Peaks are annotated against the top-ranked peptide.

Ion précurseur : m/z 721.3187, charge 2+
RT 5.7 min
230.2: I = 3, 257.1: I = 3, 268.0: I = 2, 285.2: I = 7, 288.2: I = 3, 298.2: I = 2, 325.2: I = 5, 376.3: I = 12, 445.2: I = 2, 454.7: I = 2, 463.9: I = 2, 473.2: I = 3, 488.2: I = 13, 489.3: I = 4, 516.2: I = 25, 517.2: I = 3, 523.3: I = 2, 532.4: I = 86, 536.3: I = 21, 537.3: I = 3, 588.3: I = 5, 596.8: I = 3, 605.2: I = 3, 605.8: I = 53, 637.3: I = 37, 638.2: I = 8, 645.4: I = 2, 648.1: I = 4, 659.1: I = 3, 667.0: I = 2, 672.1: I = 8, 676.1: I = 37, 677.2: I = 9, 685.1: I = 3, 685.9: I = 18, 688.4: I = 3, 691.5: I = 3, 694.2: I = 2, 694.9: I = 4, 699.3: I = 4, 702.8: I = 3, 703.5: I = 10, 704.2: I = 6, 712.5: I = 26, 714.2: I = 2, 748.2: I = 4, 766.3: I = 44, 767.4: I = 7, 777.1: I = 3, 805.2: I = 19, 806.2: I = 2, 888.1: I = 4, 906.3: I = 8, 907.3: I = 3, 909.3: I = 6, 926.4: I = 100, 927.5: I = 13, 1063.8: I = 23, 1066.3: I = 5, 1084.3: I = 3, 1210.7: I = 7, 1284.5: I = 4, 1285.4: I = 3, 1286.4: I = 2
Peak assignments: {"376.3": "y1+", "463.9": "y5++", "488.2": "a4+", "516.2": "b4+", "517.2": "b4+ iso1", "532.4": "y6++", "536.3": "y2+", "537.3": "y2+ iso1", "605.8": "y7++", "637.3": "y3+", "638.2": "y3+ iso1", "676.1": "b5+", "677.2": "b5+ iso1", "685.9": "y8++", "712.5": "p-H2O++", "766.3": "y4+", "767.4": "y4+ iso1", "805.2": "b6+", "806.2": "b6+ iso1", "906.3": "b7+", "907.3": "b7+ iso1", "926.4": "y5+", "927.5": "y5+ iso1", "1066.3": "b8+", "1210.7": "y7+"}
Matches:
1. AC[Carbamidomethyl]FHC[Carbamidomethyl]ETC[Carbamidomethyl]K[TMT6plex], 0.90
Molecular formula: C56[13C]4H93N16[15N]O18S3 | Calculated monoisotopic mass: 1440.6151 Da | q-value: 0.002 | Protein's organism: Homo sapiens | Residues whose order the peaks leave open: none

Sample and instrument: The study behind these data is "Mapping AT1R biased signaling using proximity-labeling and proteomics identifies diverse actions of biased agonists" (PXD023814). Taxonomy: Homo sapiens. The study maps proteins near the angiotensin II type 1 receptor (AT1R) after stimulation with six ligands of different bias (full agonist, partial agonist, G protein-biased and beta-arrestin-biased agonists) at 90 s, 10 min and 60 min, using APEX peroxidase proximity labeling in receptor-overexpressing cells. Biotinylated proteins were enriched and quantified by multiplexed TMT proteomics, with four independent experiments per time point. Conditions of this sample: material: cells (streptavidin-enriched proximity-labeled proteins); genotype: doxycycline-inducible AT1R-APEX overexpression; extract: biotin-streptavidin enrichment; method: TMT multiplexed labeling, Orbitrap. Protease used: trypsin. Fragmented using CID. Fragment masses are of low resolution, good to about 0.5 m/z.